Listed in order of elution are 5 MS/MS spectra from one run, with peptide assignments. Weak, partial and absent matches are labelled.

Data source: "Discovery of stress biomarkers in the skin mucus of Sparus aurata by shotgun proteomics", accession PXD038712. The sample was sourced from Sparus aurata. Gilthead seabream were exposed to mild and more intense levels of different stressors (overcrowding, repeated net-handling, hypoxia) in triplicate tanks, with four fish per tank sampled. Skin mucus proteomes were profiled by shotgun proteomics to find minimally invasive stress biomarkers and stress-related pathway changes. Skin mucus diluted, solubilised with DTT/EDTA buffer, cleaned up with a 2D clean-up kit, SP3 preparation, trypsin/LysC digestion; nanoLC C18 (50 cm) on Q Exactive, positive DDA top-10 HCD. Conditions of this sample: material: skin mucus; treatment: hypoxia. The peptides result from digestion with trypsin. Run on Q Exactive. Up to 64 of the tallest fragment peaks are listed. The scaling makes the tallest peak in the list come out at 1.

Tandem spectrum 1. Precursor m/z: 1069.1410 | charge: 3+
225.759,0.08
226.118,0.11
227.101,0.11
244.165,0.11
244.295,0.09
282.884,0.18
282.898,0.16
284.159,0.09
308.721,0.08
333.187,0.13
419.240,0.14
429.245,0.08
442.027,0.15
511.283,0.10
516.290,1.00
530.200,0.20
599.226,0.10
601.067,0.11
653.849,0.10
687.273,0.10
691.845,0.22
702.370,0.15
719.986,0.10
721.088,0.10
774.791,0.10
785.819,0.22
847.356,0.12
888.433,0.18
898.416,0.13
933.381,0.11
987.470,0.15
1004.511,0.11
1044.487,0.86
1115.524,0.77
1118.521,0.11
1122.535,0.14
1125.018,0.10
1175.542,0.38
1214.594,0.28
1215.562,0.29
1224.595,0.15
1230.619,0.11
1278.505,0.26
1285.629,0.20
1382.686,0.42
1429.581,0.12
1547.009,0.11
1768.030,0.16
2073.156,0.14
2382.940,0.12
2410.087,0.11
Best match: LSTAGVFHTDADPNDNMNQGTEGEWPPFR selected as M+2
Assignment confidence: long shot, 30%
Alternative assignments: LSTAGVFHTDADPNDN(+0.98)MNQGTEGEWPPFR selected as M+1 (long shot, 25%); LSTAGVFHTDADPN(+0.98)DNMNQGTEGEWPPFR selected as M+1 (long shot, 15%); LSTAGVFHTDADPNDNMN(+0.98)QGTEGEWPPFR selected as M+1 (long shot, 10%)
Either deamidation, or the instrument picked a heavier isotope.
Precursor neutral mass: 3204.401 Da (M+2 peak)
Fragment ions (first sequence):
225.759,0.08 <?>
226.118,0.11 <?>
227.101,0.11 <?>
244.165,0.11 <?>
244.295,0.09 <?>
282.884,0.18 <?>
282.898,0.16 <?>
284.159,0.09 <b3-H2O>
308.721,0.08 <?>
333.187,0.13 <?>
419.240,0.14 <y3>
429.245,0.08 <?>
442.027,0.15 <?>
511.283,0.10 <b6-H2O>
516.290,1.00 <y4>
530.200,0.20 <?>
599.226,0.10 <?>
601.067,0.11 <?>
653.849,0.10 <?>
687.273,0.10 <?>
691.845,0.22 <?>
702.370,0.15 <y5>
719.986,0.10 <?>
721.088,0.10 <?>
774.791,0.10 <?>
785.819,0.22 <?>
847.356,0.12 <?>
888.433,0.18 <y7>
898.416,0.13 <?>
933.381,0.11 <?>
987.470,0.15 <?>
1004.511,0.11 <?>
1044.487,0.86 <?>
1115.524,0.77 <?>
1118.521,0.11 <y9>
1122.535,0.14 <?>
1125.018,0.10 <?>
1175.542,0.38 <y10>
1214.594,0.28 <?>
1215.562,0.29 <b12>
1224.595,0.15 <?>
1230.619,0.11 <?>
1278.505,0.26 <?>
1285.629,0.20 <?>
1382.686,0.42 <?>
1429.581,0.12 <?>
1547.009,0.11 <?>
1768.030,0.16 <?>
2073.156,0.14 <?>
2382.940,0.12 <?>
2410.087,0.11 <?>

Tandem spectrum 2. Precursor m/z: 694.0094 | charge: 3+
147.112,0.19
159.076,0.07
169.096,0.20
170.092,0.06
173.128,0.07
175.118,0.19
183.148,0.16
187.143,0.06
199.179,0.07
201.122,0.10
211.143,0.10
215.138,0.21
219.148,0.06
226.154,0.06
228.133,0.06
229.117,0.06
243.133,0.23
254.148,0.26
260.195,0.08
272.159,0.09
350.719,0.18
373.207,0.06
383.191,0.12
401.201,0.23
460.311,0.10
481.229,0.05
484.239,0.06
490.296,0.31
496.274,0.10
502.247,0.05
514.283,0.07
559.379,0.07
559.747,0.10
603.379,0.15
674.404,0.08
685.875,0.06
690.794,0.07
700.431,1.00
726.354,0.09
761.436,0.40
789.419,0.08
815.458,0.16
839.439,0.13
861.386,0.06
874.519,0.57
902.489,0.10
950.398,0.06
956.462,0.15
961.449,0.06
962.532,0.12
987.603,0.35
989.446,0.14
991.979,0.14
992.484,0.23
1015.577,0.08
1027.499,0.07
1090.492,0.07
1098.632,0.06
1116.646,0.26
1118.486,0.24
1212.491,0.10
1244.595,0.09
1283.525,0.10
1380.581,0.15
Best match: PAFMREEGAEFDPITLTR
Assignment confidence: near certain, 99%
Modified residues: none | Theoretical neutral mass: 2079.0095 Da | Precursor mass error: -1.5 ppm | Precursor neutral mass: 2079.006 Da
Fragment ions:
147.112,0.19 <?>
159.076,0.07 <?>
169.096,0.20 <b2>
170.092,0.06 <?>
173.128,0.07 <?>
175.118,0.19 <y1>
183.148,0.16 <?>
187.143,0.06 <?>
199.179,0.07 <?>
201.122,0.10 <?>
211.143,0.10 <?>
215.138,0.21 <?>
219.148,0.06 <?>
226.154,0.06 <?>
228.133,0.06 <?>
229.117,0.06 <?>
243.133,0.23 <?>
254.148,0.26 <?>
260.195,0.08 <?>
272.159,0.09 <?>
350.719,0.18 <y6²⁺>
373.207,0.06 <?>
383.191,0.12 <?>
401.201,0.23 <?>
460.311,0.10 <?>
481.229,0.05 <?>
484.239,0.06 <?>
490.296,0.31 <y4>
496.274,0.10 <?>
502.247,0.05 <?>
514.283,0.07 <?>
559.379,0.07 <?>
559.747,0.10 <b10²⁺>
603.379,0.15 <y5>
674.404,0.08 <?>
685.875,0.06 <?>
690.794,0.07 <b12²⁺>
700.431,1.00 <y6>
726.354,0.09 <?>
761.436,0.40 <?>
789.419,0.08 <?>
815.458,0.16 <y7>
839.439,0.13 <?>
861.386,0.06 <b7>
874.519,0.57 <?>
902.489,0.10 <?>
950.398,0.06 <?>
956.462,0.15 <y16²⁺>
961.449,0.06 <a9>
962.532,0.12 <y8>
987.603,0.35 <?>
989.446,0.14 <b9>
991.979,0.14 <y17²⁺>
992.484,0.23 <y17²⁺ M+1>
1015.577,0.08 <?>
1027.499,0.07 <?>
1090.492,0.07 <a10>
1098.632,0.06 <?>
1116.646,0.26 <?>
1118.486,0.24 <b10>
1212.491,0.10 <?>
1244.595,0.09 <?>
1283.525,0.10 <?>
1380.581,0.15 <b12>

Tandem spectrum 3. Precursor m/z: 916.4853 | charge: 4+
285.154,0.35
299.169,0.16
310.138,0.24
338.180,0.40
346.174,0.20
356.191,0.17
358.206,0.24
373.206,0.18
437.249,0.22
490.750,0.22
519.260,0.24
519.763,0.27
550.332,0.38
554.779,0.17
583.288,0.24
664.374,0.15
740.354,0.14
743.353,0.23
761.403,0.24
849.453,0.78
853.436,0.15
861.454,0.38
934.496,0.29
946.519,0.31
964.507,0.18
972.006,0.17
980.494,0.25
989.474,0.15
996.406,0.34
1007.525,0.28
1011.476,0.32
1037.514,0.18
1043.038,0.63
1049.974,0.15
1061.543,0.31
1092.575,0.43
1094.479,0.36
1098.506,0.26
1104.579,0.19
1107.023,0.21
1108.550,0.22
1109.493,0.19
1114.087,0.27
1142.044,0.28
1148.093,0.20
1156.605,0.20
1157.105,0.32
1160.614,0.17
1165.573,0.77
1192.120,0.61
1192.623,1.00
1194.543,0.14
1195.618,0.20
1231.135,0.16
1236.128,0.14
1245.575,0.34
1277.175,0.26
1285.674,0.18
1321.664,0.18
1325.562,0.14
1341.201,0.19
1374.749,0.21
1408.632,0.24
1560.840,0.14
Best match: HVTVIGGGQMGAGIAQVAASTGHSVTLVDTNDDILKK selected as M+2
Assignment confidence: near certain, 99%
Modified residues: none | Theoretical neutral mass: 3659.8941 Da | Precursor neutral mass: 3661.912 Da (M+2 peak)
Fragment ions:
285.154,0.35 <IGGG internal>
299.169,0.16 <AQV internal>
310.138,0.24 <?>
338.180,0.40 <b3>
346.174,0.20 <?>
356.191,0.17 <?>
358.206,0.24 <?>
373.206,0.18 <?>
437.249,0.22 <b4>
490.750,0.22 <b10²⁺>
519.260,0.24 <b11²⁺>
519.763,0.27 <b11²⁺ M+1>
550.332,0.38 <b5>
554.779,0.17 <b12²⁺>
583.288,0.24 <b13²⁺>
664.374,0.15 <b7>
740.354,0.14 <?>
743.353,0.23 <?>
761.403,0.24 <?>
849.453,0.78 <b9>
853.436,0.15 <?>
861.454,0.38 <?>
934.496,0.29 <?>
946.519,0.31 <y8>
964.507,0.18 <?>
972.006,0.17 <y18²⁺>
980.494,0.25 <b10>
989.474,0.15 <?>
996.406,0.34 <?>
1007.525,0.28 <y19²⁺>
1011.476,0.32 <?>
1037.514,0.18 <b11>
1043.038,0.63 <y20²⁺>
1049.974,0.15 <?>
1061.543,0.31 <y9>
1092.575,0.43 <y21²⁺>
1094.479,0.36 <?>
1098.506,0.26 <?>
1104.579,0.19 <?>
1107.023,0.21 <?>
1108.550,0.22 <b12>
1109.493,0.19 <?>
1114.087,0.27 <?>
1142.044,0.28 <?>
1148.093,0.20 <y22-NH3²⁺>
1156.605,0.20 <y22²⁺>
1157.105,0.32 <y22²⁺ M+1>
1160.614,0.17 <y10>
1165.573,0.77 <b13>
1192.120,0.61 <y23²⁺>
1192.623,1.00 <y23²⁺ M+1>
1194.543,0.14 <?>
1195.618,0.20 <?>
1231.135,0.16 <?>
1236.128,0.14 <?>
1245.575,0.34 <?>
1277.175,0.26 <y25²⁺>
1285.674,0.18 <?>
1321.664,0.18 <?>
1325.562,0.14 <?>
1341.201,0.19 <y27²⁺>
1374.749,0.21 <y12>
1408.632,0.24 <?>
1560.840,0.14 <y14>

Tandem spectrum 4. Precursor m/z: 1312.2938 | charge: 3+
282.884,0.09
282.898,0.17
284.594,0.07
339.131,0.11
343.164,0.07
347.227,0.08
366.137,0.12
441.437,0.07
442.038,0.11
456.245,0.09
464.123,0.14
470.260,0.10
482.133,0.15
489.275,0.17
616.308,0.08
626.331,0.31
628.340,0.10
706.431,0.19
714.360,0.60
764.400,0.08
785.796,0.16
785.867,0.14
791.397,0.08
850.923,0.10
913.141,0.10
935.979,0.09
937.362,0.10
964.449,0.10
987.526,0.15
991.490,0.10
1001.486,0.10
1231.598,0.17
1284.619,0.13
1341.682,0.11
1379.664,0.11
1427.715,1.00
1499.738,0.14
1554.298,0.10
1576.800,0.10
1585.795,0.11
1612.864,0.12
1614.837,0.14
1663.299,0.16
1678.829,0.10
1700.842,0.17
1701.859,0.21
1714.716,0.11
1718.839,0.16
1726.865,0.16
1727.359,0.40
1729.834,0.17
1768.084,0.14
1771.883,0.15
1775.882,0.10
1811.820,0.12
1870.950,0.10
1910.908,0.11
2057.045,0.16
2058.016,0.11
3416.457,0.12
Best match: SM(+15.99)SC(+57.02)PSTGLTEENLN(+0.98)QIGQVASSVPVEDFTIHGGLSR
Assignment confidence: long shot, 30%
Alternative assignments: SM(+15.99)SC(+57.02)PSTGLTEEN(+0.98)LNQIGQVASSVPVEDFTIHGGLSR (long shot, 30%); SM(+15.99)SC(+57.02)PSTGLTEENLNQIGQ(+0.98)VASSVPVEDFTIHGGLSR (long shot, 15%); SM(+15.99)SC(+57.02)PSTGLTEENLNQ(+0.98)IGQVASSVPVEDFTIHGGLSR (long shot, 5%)
The peaks do not settle the modification site.
Precursor neutral mass: 3933.860 Da
Fragment ions (first sequence):
282.884,0.09 <?>
282.898,0.17 <?>
284.594,0.07 <?>
339.131,0.11 <?>
343.164,0.07 <?>
347.227,0.08 <?>
366.137,0.12 <?>
441.437,0.07 <?>
442.038,0.11 <?>
456.245,0.09 <PSTGL internal>
464.123,0.14 <b4-H2O>
470.260,0.10 <LN(+0.98)QI internal>
482.133,0.15 <b4>
489.275,0.17 <y5>
616.308,0.08 <y11²⁺>
626.331,0.31 <y6>
628.340,0.10 <?>
706.431,0.19 <?>
714.360,0.60 <y13²⁺>
764.400,0.08 <?>
785.796,0.16 <?>
785.867,0.14 <?>
791.397,0.08 <?>
850.923,0.10 <y16²⁺>
913.141,0.10 <?>
935.979,0.09 <y18²⁺>
937.362,0.10 <b9>
964.449,0.10 <?>
987.526,0.15 <y9>
991.490,0.10 <y19-NH3²⁺>
1001.486,0.10 <?>
1231.598,0.17 <y11>
1284.619,0.13 <?>
1341.682,0.11 <?>
1379.664,0.11 <?>
1427.715,1.00 <y13>
1499.738,0.14 <y28²⁺>
1554.298,0.10 <?>
1576.800,0.10 <?>
1585.795,0.11 <?>
1612.864,0.12 <?>
1614.837,0.14 <?>
1663.299,0.16 <?>
1678.829,0.10 <y32²⁺>
1700.842,0.17 <y16>
1701.859,0.21 <y16 M+1>
1714.716,0.11 <?>
1718.839,0.16 <y33-NH3²⁺>
1726.865,0.16 <?>
1727.359,0.40 <y33²⁺>
1729.834,0.17 <?>
1768.084,0.14 <?>
1771.883,0.15 <y17>
1775.882,0.10 <?>
1811.820,0.12 <?>
1870.950,0.10 <y18>
1910.908,0.11 <?>
2057.045,0.16 <?>
2058.016,0.11 <?>
3416.457,0.12 <?>

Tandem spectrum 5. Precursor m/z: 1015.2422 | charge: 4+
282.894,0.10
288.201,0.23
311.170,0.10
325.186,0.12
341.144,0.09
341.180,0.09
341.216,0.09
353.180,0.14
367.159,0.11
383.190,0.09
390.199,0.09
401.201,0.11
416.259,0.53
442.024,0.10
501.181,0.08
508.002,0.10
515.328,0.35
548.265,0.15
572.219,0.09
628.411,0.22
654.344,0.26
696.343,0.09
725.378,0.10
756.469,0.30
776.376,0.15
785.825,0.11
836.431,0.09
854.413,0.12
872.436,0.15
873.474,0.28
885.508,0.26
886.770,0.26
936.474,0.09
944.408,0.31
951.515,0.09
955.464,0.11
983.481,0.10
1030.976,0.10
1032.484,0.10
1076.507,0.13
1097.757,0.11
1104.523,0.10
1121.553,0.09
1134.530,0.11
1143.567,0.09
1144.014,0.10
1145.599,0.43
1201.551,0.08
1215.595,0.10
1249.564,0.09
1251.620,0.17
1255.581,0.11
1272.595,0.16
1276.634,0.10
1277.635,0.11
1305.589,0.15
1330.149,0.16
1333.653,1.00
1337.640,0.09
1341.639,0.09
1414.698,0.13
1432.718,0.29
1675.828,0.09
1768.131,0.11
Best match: ASLEGTLAETQNR(+0.98)YGMQLAGYQNQVGMMEEQLVQLR
Assignment confidence: very likely, 85%
Modified residues: citrullination on R13 | Theoretical neutral mass: 4056.9343 Da | Precursor mass error: +1.3 ppm | Precursor neutral mass: 4056.940 Da
Fragment ions:
282.894,0.10 <?>
288.201,0.23 <y2>
311.170,0.10 <?>
325.186,0.12 <?>
341.144,0.09 <?>
341.180,0.09 <?>
341.216,0.09 <QLV internal>
353.180,0.14 <?>
367.159,0.11 <?>
383.190,0.09 <b4-H2O>
390.199,0.09 <?>
401.201,0.11 <b4>
416.259,0.53 <y3>
442.024,0.10 <?>
501.181,0.08 <?>
508.002,0.10 <?>
515.328,0.35 <y4>
548.265,0.15 <?>
572.219,0.09 <?>
628.411,0.22 <y5>
654.344,0.26 <b7-H2O>
696.343,0.09 <?>
725.378,0.10 <b8-H2O>
756.469,0.30 <y6>
776.376,0.15 <?>
785.825,0.11 <?>
836.431,0.09 <?>
854.413,0.12 <?>
872.436,0.15 <b9>
873.474,0.28 <?>
885.508,0.26 <y7>
886.770,0.26 <?>
936.474,0.09 <?>
944.408,0.31 <?>
951.515,0.09 <?>
955.464,0.11 <b10-H2O>
983.481,0.10 <y16²⁺>
1030.976,0.10 <?>
1032.484,0.10 <?>
1076.507,0.13 <?>
1097.757,0.11 <?>
1104.523,0.10 <?>
1121.553,0.09 <?>
1134.530,0.11 <?>
1143.567,0.09 <?>
1144.014,0.10 <?>
1145.599,0.43 <y9>
1201.551,0.08 <?>
1215.595,0.10 <?>
1249.564,0.09 <?>
1251.620,0.17 <?>
1255.581,0.11 <?>
1272.595,0.16 <?>
1276.634,0.10 <y10>
1277.635,0.11 <y10 M+1>
1305.589,0.15 <?>
1330.149,0.16 <?>
1333.653,1.00 <y11>
1337.640,0.09 <?>
1341.639,0.09 <?>
1414.698,0.13 <?>
1432.718,0.29 <y12>
1675.828,0.09 <?>
1768.131,0.11 <?>